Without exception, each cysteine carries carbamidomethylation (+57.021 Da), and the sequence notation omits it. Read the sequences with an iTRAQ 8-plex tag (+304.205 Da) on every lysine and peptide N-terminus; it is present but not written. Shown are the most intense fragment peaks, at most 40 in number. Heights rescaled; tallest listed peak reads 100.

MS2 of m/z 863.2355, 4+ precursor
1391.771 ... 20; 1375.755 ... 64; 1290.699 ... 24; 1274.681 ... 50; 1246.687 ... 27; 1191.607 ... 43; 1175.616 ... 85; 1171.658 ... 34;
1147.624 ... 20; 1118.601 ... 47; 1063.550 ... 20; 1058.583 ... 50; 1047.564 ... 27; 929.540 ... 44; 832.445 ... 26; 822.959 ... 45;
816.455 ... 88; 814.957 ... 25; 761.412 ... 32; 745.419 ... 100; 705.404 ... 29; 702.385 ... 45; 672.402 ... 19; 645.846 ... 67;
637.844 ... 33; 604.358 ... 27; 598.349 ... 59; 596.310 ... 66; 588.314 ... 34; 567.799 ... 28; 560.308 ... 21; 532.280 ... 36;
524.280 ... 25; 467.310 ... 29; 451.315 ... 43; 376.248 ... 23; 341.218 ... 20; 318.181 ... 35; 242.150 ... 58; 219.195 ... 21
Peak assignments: y1 +K (451.315); y3 +FM[+31.9898] (761.412); y4 +A (832.445); b1 +A (376.248); b3 +LD (604.358); b4 +T (705.404); b7 +IND (1047.564); b8 +A (1118.601); b9 +G (1175.616); b10 +V (1274.681); a9 (1147.624); a10 (1246.687); VAF internal (318.181); VLQ internal (341.218)
Potential peptides:
  ALDTINDAGVLQIVAFIGFLELAFM[+31.9898]K (0.40)
Measured neutral mass: 3448.913 Da

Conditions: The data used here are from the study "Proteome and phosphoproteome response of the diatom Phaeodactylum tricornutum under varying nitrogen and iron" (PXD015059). The sample was taken from Phaeodactylum tricornutum. Conditions of this sample: material: cells. Peptides were generated by digestion with trypsin. Measurements were performed with LTQ Orbitrap Velos as the instrument.